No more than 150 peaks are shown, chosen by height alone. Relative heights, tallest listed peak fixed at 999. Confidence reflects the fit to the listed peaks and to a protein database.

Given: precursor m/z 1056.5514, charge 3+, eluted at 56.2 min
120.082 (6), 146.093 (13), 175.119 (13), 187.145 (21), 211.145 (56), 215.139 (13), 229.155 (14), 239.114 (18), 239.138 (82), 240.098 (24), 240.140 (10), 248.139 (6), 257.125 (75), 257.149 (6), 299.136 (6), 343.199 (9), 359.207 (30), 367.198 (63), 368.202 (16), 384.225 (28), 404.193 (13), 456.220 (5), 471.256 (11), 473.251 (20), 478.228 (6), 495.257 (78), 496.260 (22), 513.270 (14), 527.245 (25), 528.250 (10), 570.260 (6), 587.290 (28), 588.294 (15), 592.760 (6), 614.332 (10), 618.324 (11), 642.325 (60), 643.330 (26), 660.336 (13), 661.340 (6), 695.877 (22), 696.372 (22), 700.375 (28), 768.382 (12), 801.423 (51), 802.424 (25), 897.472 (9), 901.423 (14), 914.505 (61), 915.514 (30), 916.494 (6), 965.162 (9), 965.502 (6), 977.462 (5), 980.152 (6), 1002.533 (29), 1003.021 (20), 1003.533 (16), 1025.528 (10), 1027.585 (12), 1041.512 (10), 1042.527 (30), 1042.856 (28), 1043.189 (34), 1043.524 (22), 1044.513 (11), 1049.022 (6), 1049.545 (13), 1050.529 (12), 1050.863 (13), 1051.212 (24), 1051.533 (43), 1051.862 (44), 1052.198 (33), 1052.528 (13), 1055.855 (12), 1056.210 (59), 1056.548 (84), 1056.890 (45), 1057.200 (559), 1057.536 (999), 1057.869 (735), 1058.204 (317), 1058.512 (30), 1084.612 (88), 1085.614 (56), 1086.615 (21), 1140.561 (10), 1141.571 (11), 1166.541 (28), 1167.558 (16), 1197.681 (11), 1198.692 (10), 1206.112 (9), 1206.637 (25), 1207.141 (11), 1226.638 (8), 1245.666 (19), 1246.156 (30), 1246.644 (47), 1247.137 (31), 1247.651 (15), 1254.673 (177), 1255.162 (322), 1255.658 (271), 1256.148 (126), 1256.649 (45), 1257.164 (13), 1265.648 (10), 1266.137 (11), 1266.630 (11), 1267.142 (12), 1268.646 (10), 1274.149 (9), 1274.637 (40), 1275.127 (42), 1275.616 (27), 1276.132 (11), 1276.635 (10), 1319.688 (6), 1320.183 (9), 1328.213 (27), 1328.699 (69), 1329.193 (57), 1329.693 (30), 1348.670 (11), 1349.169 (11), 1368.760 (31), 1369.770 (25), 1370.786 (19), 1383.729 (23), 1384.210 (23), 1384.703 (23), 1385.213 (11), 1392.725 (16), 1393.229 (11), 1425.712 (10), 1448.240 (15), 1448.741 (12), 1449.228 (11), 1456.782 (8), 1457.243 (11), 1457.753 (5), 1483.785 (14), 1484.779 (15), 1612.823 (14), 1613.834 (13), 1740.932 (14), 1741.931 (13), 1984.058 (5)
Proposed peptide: (ac)-TLQQFPGGSIDLQKEDNGIGILTLNNPSR
ID confidence: 99%
Modifications: acetylation on the N-terminus | Precursor mass error: +2.1 ppm | Explained intensity: 26%
Peak assignments: 120.08 (F immonium), 175.12 (y1), 187.15 (int LT-CO), 215.14 (int LT), 229.16 (a2), 239.14 (b2-H2O), 240.14 (b2-H2O iso1), 257.13 (int QQ), 257.15 (b2), 299.14 (int NPS), 359.21 (y3), 367.20 (b3-H2O), 368.20 (b3-H2O iso1), 404.19 (int QQF), 456.22 (y4-NH3), 473.25 (y4), 495.26 (b4-H2O), 496.26 (b4-H2O iso1), 513.27 (b4), 527.25 (int PGGSID), 528.25 (int PGGSID iso1), 570.26 (y5-NH3), 587.29 (y5), 588.29 (y5 iso1), 642.33 (b5-H2O), 643.33 (b5-H2O iso1), 660.34 (b5), 661.34 (b5 iso1), 700.38 (y6), 801.42 (y7), 802.42 (y7 iso1), 897.47 (y8-NH3), 914.51 (y8), 915.51 (y8 iso1), 977.46 (b18-NH3++), 1027.59 (y9), 1042.53 (b19++), 1050.53 (precursor-H2O+++), 1050.86 (precursor-H2O+++ iso1), 1056.55 (precursor+++), 1056.89 (precursor+++ iso1), 1084.61 (y10), 1085.61 (y10 iso1), 1086.62 (y10 iso2), 1197.68 (y11), 1198.69 (y11 iso1), 1206.11 (y23++), 1245.67 (y24-H2O++), 1254.67 (y24++), 1328.21 (y25++), 1368.76 (y13), 1369.77 (y13 iso1), 1370.79 (y13 iso2), 1383.73 (y26-NH3++), 1483.79 (y14), 1484.78 (y14 iso1), 1612.82 (y15), 1613.83 (y15 iso1), 1740.93 (y16), 1741.93 (y16 iso1)

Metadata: Origin (species): Homo sapiens. The enzyme used for digestion was trypsin. Dissociation method: HCD.